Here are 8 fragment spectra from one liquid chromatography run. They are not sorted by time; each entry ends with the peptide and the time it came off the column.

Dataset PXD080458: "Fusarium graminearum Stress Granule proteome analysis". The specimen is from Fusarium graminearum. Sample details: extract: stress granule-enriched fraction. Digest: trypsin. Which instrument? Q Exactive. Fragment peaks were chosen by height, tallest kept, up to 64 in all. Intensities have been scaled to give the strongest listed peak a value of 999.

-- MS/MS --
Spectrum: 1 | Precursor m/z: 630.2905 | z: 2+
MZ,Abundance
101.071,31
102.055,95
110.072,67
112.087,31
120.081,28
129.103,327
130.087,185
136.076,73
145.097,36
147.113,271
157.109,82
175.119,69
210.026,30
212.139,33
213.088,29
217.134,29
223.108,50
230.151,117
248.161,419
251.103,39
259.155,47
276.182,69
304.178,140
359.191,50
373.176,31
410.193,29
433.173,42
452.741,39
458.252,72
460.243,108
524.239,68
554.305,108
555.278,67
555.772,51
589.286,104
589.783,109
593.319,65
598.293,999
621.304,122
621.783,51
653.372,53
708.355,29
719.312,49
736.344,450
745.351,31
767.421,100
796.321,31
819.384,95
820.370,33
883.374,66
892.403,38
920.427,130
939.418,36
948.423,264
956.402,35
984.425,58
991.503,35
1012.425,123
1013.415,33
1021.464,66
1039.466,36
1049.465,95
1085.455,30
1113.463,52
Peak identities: y(1) = 147.113 | y(2) = 248.161 | y(4) = 524.239 | y(8) = 956.402 | b(2) = 304.178 | b(4) = 458.252 | b(6) = 736.344 | b(7) = 883.374 | b(8) = 1012.425 | b(9) = 1113.463 | y(1)-H2O = 129.103 | y(1)-NH3 = 130.087 | y(2)-H2O = 230.151 | y(3)-H2O = 359.191 | y(4)-CH4SO = 460.243 | y(8)-CH4SO = 892.403 | y(9)-H2O = 1085.455 | b(6)-NH3 = 719.312 | b(7)-CH4SO = 819.384 | b(8)-CH4SO = 948.423 | b(9)-CH4SO = 1049.465 | a(2) = 276.182 | a(8) = 984.425 | parent-CH4SO++ = 598.293 | parent-NH3++ = 621.783 | PGYD internal = 433.173 | Imm-E = 102.055 | Imm-R-NH3 = 112.087 | Imm-F = 120.081 | Imm-Y = 136.076
Likeliest peptide: RFPGYDM(+15.99)ETK, 99%
Elution time: 22.2 minutes

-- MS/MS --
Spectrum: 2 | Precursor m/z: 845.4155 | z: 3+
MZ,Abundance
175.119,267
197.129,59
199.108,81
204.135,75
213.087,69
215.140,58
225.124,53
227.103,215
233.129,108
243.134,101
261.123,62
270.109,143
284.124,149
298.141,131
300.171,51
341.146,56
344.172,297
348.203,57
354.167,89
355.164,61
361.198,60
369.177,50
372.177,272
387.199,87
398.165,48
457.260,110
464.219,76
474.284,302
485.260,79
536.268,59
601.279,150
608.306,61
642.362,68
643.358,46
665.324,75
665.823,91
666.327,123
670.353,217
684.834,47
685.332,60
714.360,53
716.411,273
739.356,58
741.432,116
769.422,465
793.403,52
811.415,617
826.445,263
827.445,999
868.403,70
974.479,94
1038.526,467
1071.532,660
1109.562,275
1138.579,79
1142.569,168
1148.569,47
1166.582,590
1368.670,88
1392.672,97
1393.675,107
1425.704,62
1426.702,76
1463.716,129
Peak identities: y(2) = 204.135 | y(4) = 464.219 | y(5) = 601.279 | y(6) = 714.360 | y(7) = 811.415 | y(8) = 974.479 | y(9) = 1071.532 | y(9)++ = 536.268 | y(10) = 1142.569 | y(12) = 1368.670 | y(12)++ = 684.834 | b(3) = 387.199 | b(6) = 670.353 | b(7) = 769.422 | b(8) = 826.445 | b(10) = 1038.526 | b(11) = 1109.562 | b(12) = 1166.582 | b(14) = 1392.672 | b(15) = 1463.716 | y(7)-H2O = 793.403 | b(2)-H2O = 213.087 | b(12)-H2O = 1148.569 | a(6) = 642.362 | a(7) = 741.432 | PE-CO internal = 199.108 | PE internal = 227.103 | PY-CO internal = 233.129 | PY internal = 261.123 | GPD internal = 270.109 | PDA internal = 284.124 | PEA internal = 298.141 | GPDA internal = 341.146 | PLH internal = 348.203 | AGPE internal = 355.164 | VGPD internal = 369.177 | PYPLHM internal = 739.356 | y(12)++ iso1 = 685.332 | b(14) iso1 = 1393.675
Likeliest peptide: (+42.01)-TSRPSVVGPDAGPEAPYPLHMEGK, 99%
Elution time: 41.7 minutes

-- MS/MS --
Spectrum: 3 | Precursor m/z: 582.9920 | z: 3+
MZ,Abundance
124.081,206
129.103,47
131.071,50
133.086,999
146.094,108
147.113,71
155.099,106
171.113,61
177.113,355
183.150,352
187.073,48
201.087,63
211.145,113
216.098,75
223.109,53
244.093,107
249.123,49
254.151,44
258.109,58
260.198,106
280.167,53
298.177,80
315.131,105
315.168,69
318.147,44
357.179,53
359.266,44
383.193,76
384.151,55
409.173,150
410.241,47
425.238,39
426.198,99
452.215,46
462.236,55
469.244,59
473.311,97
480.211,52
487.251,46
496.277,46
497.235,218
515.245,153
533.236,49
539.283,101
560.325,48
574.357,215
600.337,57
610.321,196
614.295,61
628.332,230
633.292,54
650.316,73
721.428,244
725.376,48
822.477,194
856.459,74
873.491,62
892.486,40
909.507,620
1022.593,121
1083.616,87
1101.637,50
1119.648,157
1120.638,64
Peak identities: y(1) = 147.113 | y(2) = 260.198 | y(3) = 359.266 | y(4) = 473.311 | y(5) = 574.357 | y(6) = 721.428 | y(7) = 822.477 | y(8) = 909.507 | y(9) = 1022.593 | y(10) = 1119.648 | y(10)++ = 560.325 | b(2) = 171.113 | b(4) = 357.179 | b(6) = 515.245 | b(7) = 628.332 | b(8) = 725.376 | y(1)-H2O = 129.103 | y(8)-NH3 = 892.486 | y(10)-H2O = 1101.637 | b(6)-H2O = 497.235 | b(7)-H2O = 610.321 | a(6) = 487.251 | a(7) = 600.337 | GGE internal = 244.093 | GEA internal = 258.109 | SLP-H2O internal = 280.167 | SLP internal = 298.177 | GGEA internal = 315.131 | TNV internal = 315.168 | FTNV internal = 462.236
Likeliest peptide: IGGEASLPISTFTNVLK, 99%
Elution time: 61.8 minutes

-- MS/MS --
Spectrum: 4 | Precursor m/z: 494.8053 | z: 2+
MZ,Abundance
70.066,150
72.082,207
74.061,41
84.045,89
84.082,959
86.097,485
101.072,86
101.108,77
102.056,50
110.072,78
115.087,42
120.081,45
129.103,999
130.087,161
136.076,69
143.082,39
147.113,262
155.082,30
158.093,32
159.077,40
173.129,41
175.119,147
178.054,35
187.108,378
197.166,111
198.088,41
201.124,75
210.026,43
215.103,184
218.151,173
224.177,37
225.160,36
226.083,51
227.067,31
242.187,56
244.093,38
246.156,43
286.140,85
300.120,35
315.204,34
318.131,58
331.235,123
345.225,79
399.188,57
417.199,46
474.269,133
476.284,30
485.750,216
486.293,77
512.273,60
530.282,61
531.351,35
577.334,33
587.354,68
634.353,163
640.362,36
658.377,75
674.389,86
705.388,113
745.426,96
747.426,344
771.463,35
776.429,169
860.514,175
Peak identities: y(1) = 147.113 | y(2) = 218.151 | y(3) = 331.235 | y(5) = 531.351 | y(7) = 747.426 | y(8) = 860.514 | b(2) = 242.187 | b(6) = 658.377 | b(7) = 771.463 | y(1)-H2O = 129.103 | y(1)-NH3 = 130.087 | y(2)-NH3 = 201.124 | b(2)-H2O = 224.177 | b(2)-NH3 = 225.160 | b(6)-H2O = 640.362 | a(1) = 101.108 | parent-NH3++ = 486.293 | SET-H2O internal = 300.120 | SET internal = 318.131 | SETV internal = 417.199 | Imm-V = 72.082 | Imm-T = 74.061 | Imm-E-H2O = 84.045 | Imm-K-NH3 = 84.082 | Imm-L/I = 86.097 | Imm-E = 102.056
Likeliest peptide: KLSETVLAK, 99%
Probable second peptide in the scan: DVAAGTLSTR (2+, m/z 495.76): y(1) = 175.119 | b(2) = 215.103 | b(3) = 286.140 | y(4) = 476.284 | y(5) = 577.334 | y(6) = 634.353 | y(7) = 705.388 | y(8) = 776.429
Elution time: 22.2 minutes

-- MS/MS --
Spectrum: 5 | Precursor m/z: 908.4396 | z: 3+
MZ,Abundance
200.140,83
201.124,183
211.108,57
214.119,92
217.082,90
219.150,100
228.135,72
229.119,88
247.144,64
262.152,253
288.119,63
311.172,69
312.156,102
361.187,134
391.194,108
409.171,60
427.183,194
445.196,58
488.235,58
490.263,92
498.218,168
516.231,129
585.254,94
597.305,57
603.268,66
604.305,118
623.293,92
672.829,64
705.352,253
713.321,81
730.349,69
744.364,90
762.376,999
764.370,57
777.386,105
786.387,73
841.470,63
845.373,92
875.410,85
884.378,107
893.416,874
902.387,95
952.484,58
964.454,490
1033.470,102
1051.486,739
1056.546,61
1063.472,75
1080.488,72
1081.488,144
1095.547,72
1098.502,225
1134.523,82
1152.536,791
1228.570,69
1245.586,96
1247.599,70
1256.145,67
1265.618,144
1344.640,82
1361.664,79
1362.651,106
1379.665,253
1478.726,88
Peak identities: y(2) = 262.152 | y(3) = 391.194 | y(4) = 490.263 | y(5) = 604.305 | y(6) = 705.352 | y(7) = 762.376 | y(8) = 893.416 | y(9) = 964.454 | y(10) = 1051.486 | y(11) = 1152.536 | y(12) = 1265.618 | y(13) = 1379.665 | y(14) = 1478.726 | b(2) = 229.119 | b(4) = 445.196 | b(5) = 516.231 | b(6) = 603.268 | b(8) = 845.373 | b(9) = 902.387 | b(11) = 1098.502 | b(12) = 1245.586 | b(13) = 1344.640 | y(7)-H2O = 744.364 | y(8)-H2O = 875.410 | y(10)-H2O = 1033.470 | y(11)-H2O = 1134.523 | y(12)-H2O = 1247.599 | b(2)-H2O = 211.108 | b(3)-H2O = 312.156 | b(4)-H2O = 427.183 | b(5)-H2O = 498.218 | b(6)-H2O = 585.254 | b(9)-H2O = 884.378 | b(11)-H2O = 1080.488 | b(11)-NH3 = 1081.488 | a(2) = 201.124 | a(5) = 488.235 | NL-CO internal = 200.140 | VN internal = 214.119 | TD internal = 217.082 | VF-CO internal = 219.150 | NL internal = 228.135 | VF internal = 247.144 | TDA internal = 288.119 | FVN internal = 361.187
Likeliest peptide: EVTDASQNGPVFVNLTSAMGTNVESR, 99%
Elution time: 54.0 minutes

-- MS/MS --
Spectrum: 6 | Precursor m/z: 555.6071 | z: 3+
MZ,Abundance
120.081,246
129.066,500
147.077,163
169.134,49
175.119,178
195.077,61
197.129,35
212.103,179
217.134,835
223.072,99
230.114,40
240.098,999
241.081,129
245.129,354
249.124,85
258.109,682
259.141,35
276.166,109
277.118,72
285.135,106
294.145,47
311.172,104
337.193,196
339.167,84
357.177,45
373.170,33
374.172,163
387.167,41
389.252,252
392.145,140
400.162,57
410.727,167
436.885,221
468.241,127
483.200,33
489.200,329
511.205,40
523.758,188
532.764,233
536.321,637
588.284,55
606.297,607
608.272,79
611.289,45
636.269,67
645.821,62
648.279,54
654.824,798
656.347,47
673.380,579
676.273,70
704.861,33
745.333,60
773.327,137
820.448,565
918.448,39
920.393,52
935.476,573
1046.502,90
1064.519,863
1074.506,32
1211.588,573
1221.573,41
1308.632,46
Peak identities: y(1) = 175.119 | y(2) = 276.166 | y(3) = 389.252 | y(4) = 536.321 | y(5) = 673.380 | y(5)++ = 337.193 | y(6) = 820.448 | y(6)++ = 410.727 | y(7) = 935.476 | y(7)++ = 468.241 | y(8) = 1064.519 | y(8)++ = 532.764 | y(9) = 1211.588 | y(9)++ = 606.297 | y(10) = 1308.632 | y(10)++ = 654.824 | y(10)+++ = 436.885 | b(2) = 258.109 | b(3) = 357.177 | y(2)-NH3 = 259.141 | y(5)-NH3 = 656.347 | y(7)-NH3 = 918.448 | y(8)-H2O = 1046.502 | y(8)-H2O++ = 523.758 | y(10)-H2O++ = 645.821 | b(2)-H2O = 240.098 | b(2)-NH3 = 241.081 | b(3)-H2O = 339.167 | a(2) = 230.114 | VP-CO internal = 169.134 | VP internal = 197.129 | PF-CO internal = 217.134 | PF internal = 245.129 | FE-CO internal = 249.124 | FE internal = 277.118 | FH internal = 285.135 | PFE internal = 374.172 | FED internal = 392.145 | DFH internal = 400.162 | PFED internal = 489.200 | PFEDF internal = 636.269 | PFEDFH internal = 773.327 | Imm-F = 120.081
Likeliest peptide: EQVPFEDFHFLTR, 99%
Elution time: 55.0 minutes

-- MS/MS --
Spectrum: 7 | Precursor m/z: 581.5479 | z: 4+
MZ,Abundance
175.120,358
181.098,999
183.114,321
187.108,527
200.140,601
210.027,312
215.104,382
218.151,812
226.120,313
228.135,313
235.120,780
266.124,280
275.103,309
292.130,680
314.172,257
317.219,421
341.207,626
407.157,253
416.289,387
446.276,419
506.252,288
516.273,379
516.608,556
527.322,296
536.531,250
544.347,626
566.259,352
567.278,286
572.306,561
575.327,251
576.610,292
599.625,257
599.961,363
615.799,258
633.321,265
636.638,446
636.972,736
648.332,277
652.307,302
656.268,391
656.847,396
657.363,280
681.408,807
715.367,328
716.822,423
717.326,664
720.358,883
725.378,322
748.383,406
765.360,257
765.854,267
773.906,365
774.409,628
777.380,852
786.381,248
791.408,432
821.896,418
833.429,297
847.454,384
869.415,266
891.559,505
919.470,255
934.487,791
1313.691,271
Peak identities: y(2) = 218.151 | y(3) = 317.219 | y(4) = 416.289 | y(5) = 544.347 | y(6) = 681.408 | y(6)++ = 341.207 | y(8)++ = 446.276 | y(11)++ = 656.847 | y(12)++ = 725.378 | y(13)++ = 773.906 | y(13)+++ = 516.273 | b(2) = 292.130 | b(3) = 407.157 | b(5) = 648.332 | b(6) = 777.380 | b(8)++ = 506.252 | b(10)++ = 652.307 | b(11)++ = 716.822 | b(12)++ = 765.360 | b(13)++ = 821.896 | b(15)+++ = 636.638 | y(2)-H2O = 200.140 | y(5)-NH3 = 527.322 | b(2)-NH3 = 275.103 | QV internal = 228.135 | PH internal = 235.120 | HQ internal = 266.124 | PHYEE internal = 656.268 | y(13)+++ iso1 = 516.608 | b(15)+++ iso1 = 636.972 | b(11)++ iso1 = 717.326 | y(13)++ iso1 = 774.409
Likeliest peptide: YQDKLEPHYEEPLHQVVAK, 99%
Elution time: 31.5 minutes

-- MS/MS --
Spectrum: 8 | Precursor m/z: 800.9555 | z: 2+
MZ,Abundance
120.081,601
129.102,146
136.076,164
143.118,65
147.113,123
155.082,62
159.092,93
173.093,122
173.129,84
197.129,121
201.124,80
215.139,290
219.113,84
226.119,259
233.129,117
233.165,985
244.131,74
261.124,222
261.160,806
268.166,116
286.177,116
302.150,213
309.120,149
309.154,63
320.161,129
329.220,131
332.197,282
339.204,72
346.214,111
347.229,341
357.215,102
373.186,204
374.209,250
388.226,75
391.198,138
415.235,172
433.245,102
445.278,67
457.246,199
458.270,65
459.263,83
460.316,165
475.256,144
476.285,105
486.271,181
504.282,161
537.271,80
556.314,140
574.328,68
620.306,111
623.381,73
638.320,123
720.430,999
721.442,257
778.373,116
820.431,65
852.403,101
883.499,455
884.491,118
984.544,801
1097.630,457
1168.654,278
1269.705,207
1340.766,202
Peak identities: y(1) = 147.113 | y(3) = 347.229 | y(4) = 460.316 | y(5) = 623.381 | y(6) = 720.430 | y(7) = 883.499 | y(8) = 984.544 | y(9) = 1097.630 | y(10) = 1168.654 | y(11) = 1269.705 | b(2) = 261.160 | b(3) = 332.197 | b(4) = 433.245 | b(5) = 504.282 | y(1)-H2O = 129.102 | y(3)-H2O = 329.220 | b(4)-H2O = 415.235 | b(5)-H2O = 486.271 | a(2) = 233.165 | a(5) = 476.285 | AT-H2O internal = 155.082 | AT internal = 173.093 | TV-CO internal = 173.129 | IT-H2O internal = 197.129 | TV internal = 201.124 | IT internal = 215.139 | FA internal = 219.113 | ATA-H2O internal = 226.119 | YP-CO internal = 233.129 | ATA internal = 244.131 | YP internal = 261.124 | TAI-H2O internal = 268.166 | TAI internal = 286.177 | FAT-H2O internal = 302.150 | FAT internal = 320.161 | ATAI internal = 357.215 | PYI internal = 374.209 | FATA internal = 391.198 | ITYP internal = 475.256 | YPYI internal = 537.271 | PYITV internal = 574.328 | Imm-F = 120.081 | Imm-Y = 136.076
Likeliest peptide: LFATAITYPYITVK, 99%
Elution time: 57.6 minutes